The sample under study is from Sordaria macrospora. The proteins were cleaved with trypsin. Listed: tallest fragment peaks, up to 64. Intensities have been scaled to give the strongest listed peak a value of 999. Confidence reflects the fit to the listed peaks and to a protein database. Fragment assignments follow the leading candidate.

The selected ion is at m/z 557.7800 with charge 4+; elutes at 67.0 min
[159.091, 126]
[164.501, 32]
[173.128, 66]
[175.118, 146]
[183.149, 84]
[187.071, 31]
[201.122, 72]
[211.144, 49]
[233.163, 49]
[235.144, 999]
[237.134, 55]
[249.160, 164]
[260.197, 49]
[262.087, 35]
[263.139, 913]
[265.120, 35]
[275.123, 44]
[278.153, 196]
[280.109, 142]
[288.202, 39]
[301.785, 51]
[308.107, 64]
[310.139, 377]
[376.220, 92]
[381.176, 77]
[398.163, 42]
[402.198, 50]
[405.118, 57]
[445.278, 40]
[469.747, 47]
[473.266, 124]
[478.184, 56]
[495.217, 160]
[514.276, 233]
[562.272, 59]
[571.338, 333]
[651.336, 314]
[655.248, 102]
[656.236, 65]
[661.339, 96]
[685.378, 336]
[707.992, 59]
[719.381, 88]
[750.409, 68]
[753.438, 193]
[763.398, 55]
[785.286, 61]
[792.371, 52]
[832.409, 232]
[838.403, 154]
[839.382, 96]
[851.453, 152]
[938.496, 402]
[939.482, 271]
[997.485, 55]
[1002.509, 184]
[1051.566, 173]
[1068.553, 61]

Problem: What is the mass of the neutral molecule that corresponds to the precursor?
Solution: Computed: 2227.091 Da. Method: (m/z − 1.00728) × 4.

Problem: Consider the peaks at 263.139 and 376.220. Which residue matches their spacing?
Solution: The spacing of 113.081 matches leucine or isoleucine (L/I), whose residue mass is 113.084.

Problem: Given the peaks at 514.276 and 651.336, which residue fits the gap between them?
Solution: The spacing comes out at 137.060. That corresponds to histidine (H), residue mass 137.059.

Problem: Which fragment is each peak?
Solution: 173.128 -> int LS-CO | 183.149 -> int LP-CO | 187.071 -> int DA | 201.122 -> int LS | 211.144 -> int LP | 235.144 -> a2 | 237.134 -> int VH | 263.139 -> b2 | 275.123 -> int HH | 278.153 -> y2 | 280.109 -> int C[Carbamidomethyl]F-CO | 308.107 -> int C[Carbamidomethyl]F | 310.139 -> int PPD | 376.220 -> b3 | 381.176 -> int PPDA | 398.163 -> int PDAN | 469.747 -> y8++ | 495.217 -> int PPDAN | 514.276 -> y4 | 651.336 -> y5 | 655.248 -> int PPDANC[Carbamidomethyl] | 750.409 -> y6 | 851.453 -> y7 | 938.496 -> y8 | 1051.566 -> y9

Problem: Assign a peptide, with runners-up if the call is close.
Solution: {"VYLPPDANC[Carbamidomethyl]FLSTVHHVMK": "confident"}

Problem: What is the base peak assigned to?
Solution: What appears at m/z 235.144 is a2, namely the first 2 residues (VY), charge 1+, minus CO.

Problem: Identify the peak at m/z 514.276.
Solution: The m/z 514.276 peak is y4, meaning the last 4 residues (HVMK), charge 1+.

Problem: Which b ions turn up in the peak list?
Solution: b2 and b3.